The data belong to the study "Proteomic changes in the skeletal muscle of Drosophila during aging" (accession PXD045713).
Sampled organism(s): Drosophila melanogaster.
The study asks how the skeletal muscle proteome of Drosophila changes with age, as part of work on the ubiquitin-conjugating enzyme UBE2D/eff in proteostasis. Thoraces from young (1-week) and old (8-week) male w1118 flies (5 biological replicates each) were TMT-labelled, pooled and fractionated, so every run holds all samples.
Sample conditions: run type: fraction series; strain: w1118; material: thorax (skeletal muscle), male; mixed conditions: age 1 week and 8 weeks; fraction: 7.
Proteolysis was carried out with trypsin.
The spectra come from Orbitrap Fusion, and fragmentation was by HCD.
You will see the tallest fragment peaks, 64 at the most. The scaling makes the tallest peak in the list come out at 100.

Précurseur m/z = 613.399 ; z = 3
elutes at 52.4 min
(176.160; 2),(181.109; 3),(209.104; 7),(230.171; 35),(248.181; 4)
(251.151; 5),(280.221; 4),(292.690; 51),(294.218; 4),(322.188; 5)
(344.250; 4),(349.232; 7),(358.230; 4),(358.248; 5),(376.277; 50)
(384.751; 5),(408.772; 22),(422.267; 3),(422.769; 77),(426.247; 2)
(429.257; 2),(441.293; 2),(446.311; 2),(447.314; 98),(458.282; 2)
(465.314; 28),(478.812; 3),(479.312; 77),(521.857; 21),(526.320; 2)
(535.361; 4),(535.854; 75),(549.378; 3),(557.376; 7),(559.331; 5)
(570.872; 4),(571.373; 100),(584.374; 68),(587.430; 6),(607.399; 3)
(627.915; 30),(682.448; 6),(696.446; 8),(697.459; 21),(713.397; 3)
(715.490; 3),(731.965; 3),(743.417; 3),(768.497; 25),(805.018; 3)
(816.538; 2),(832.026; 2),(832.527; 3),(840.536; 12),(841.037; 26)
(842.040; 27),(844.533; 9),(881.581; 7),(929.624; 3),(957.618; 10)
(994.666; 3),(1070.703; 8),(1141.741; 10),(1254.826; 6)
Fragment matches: [(181.109, "HA-28 internal"), (209.104, "HA internal"), (230.171, "intact tag"), (251.151, "LH internal"), (292.690, "y3^2"), (294.218, "b1^2"), (322.188, "ALH internal"), (349.232, "y4^2"), (358.248, "b2^2"), (376.277, "y1"), (384.751, "y5^2"), (422.769, "b3^2"), (441.293, "y6^2"), (447.314, "y2"), (479.312, "b4^2"), (535.854, "b5^2"), (571.373, "b6^2"), (584.374, "y3"), (587.430, "b1"), (607.399, "prec-18^3"), (627.915, "b7^2"), (696.446, "b8^2"), (697.459, "y4"), (715.490, "b2"), (731.965, "b9^2"), (768.497, "y5"), (816.538, "a3"), (844.533, "b3"), (881.581, "y6"), (929.624, "a4"), (957.618, "b4"), (994.666, "y7"), (1070.703, "b5"), (1141.741, "b6"), (1254.826, "b7")]
Best candidate: [TMT6plex]-K[TMT6plex]QELIALHAK[TMT6plex] (prob. 99%)
Calculated mass: 1837.1758 Da | Intensity explained: 79% | Observed mass: 1837.175 Da | Residues whose order the peaks leave open: none